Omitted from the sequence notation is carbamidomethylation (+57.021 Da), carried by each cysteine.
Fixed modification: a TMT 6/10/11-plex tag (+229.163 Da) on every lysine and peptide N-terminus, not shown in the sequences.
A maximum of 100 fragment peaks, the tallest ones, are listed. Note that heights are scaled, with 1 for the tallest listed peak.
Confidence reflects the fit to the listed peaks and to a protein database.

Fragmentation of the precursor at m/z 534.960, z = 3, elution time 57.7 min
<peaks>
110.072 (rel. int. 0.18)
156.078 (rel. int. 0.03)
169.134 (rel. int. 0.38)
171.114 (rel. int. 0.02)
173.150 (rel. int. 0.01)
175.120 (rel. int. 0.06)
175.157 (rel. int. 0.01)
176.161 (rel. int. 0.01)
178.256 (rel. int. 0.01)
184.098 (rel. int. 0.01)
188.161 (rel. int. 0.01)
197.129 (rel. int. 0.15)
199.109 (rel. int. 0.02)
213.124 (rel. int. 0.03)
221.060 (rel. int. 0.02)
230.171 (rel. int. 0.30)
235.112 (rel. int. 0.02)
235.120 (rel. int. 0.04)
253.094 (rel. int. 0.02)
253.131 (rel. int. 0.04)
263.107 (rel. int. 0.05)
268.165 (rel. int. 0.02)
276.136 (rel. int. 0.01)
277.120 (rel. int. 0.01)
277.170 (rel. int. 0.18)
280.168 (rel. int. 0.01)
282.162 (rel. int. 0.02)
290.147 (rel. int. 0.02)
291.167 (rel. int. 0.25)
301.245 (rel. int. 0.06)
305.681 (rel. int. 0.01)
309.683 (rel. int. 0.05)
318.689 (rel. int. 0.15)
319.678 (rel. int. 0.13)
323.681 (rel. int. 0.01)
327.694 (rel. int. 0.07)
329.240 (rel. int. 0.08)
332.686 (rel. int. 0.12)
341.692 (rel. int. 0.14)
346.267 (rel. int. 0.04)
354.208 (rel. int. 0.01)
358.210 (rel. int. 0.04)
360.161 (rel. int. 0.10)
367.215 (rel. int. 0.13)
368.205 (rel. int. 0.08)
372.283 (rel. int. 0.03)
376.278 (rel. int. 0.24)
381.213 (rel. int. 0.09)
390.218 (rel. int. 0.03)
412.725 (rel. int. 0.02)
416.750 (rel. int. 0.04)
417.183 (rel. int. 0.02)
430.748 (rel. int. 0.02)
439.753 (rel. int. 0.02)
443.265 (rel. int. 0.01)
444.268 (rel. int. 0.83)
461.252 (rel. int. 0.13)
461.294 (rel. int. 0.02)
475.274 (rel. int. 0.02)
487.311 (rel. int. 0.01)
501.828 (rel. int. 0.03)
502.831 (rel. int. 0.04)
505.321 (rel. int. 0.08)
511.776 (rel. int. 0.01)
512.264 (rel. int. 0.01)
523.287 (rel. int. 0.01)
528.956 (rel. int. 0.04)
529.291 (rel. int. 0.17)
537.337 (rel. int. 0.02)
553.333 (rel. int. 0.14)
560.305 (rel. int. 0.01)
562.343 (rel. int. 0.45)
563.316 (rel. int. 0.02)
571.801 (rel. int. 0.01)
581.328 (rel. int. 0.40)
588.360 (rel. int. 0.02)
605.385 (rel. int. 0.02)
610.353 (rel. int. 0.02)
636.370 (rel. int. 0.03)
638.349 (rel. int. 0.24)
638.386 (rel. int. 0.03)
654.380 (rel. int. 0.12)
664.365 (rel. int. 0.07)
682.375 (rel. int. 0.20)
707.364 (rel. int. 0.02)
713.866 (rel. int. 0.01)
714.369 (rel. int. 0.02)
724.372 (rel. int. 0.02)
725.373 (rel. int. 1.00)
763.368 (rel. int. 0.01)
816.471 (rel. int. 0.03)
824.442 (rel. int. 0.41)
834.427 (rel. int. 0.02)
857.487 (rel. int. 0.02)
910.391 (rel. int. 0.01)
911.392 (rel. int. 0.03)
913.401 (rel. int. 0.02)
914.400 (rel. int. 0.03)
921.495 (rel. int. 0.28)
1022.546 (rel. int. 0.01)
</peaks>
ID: VDHTPVM(diox)GEK - fairly confident, 90%
Mods: dioxidation on M7
Formula: C63[13C]8H117N15[15N]2O22S
Monoisotopic mass: 1601.8489 Da
Intensity explained: 75%
Bond coverage: 9 of 9
Species: Desulfitobacterium hafniense
Precursor neutral mass: 1601.858 Da
Order taken from the database: none
Peaks accounted for: 376.278 = y1 +K, 505.321 = y2 +E, 562.343 = y3 +G, 725.373 = y4 +M(diox), 824.442 = y5 +V, 412.725 = y5++, 921.495 = y6 +P, 461.252 = y6++, 1022.546 = y7 +T, 511.776 = y7++, 329.240 = b1 +V, 444.268 = b2 +D, 581.328 = b3 +H, 291.167 = b3++, 682.375 = b4 +T, 341.692 = b4++, 390.218 = b5++ +P, 439.753 = b6++ +V, 487.311 = y2-H2O, 707.364 = y4-H2O, 563.316 = b3-H2O, 282.162 = b3-H2O++, 664.365 = b4-H2O, 332.686 = b4-H2O++, 381.213 = b5-H2O++, 430.748 = b6-H2O++, 512.264 = b7-H2O++, 301.245 = a1, 553.333 = a3, 654.380 = a4, 528.956 = precursor-H2O+++, 169.134 = int. PV-CO, 171.114 = int. TP-CO, 197.129 = int. PV, 199.109 = int. TP, 221.060 = int. M(diox)G, 235.112 = int. VM(diox)-CO, 253.094 = int. DH, 263.107 = int. VM(diox), 360.161 = int. PVM(diox), 417.183 = int. PVM(diox)G, 110.072 = imm(H), 230.171 = whole tag

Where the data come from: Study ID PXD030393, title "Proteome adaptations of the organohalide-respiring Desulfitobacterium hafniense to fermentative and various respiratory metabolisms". The material is from Desulfitobacterium hafniense DCB-2. The sample: strain: DCB-2; material: cells; extract: OFF-Gel peptide fraction; fraction: 05. Digested with trypsin. Mass spectrometer: Orbitrap Fusion Lumos. Fragmentation method: HCD.